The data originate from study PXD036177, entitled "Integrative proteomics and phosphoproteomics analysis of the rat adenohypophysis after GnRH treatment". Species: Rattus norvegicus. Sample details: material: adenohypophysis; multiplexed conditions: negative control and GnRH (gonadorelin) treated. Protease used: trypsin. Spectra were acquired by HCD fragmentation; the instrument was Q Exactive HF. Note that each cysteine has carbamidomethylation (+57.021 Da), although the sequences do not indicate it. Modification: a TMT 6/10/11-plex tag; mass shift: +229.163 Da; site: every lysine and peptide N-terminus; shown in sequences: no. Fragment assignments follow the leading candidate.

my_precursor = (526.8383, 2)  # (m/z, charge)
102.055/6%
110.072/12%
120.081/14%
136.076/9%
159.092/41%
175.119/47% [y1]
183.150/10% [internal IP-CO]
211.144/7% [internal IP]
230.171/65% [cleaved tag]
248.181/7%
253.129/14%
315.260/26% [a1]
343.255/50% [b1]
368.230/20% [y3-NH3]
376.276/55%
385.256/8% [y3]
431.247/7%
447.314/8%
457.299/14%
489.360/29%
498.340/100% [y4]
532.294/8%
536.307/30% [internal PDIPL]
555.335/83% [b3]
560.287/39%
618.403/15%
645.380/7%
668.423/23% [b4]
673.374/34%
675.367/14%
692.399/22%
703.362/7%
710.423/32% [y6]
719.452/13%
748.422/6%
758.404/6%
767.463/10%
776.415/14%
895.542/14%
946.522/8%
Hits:
#1 LPDIPLR | medium
Measured neutral mass: 1051.662 Da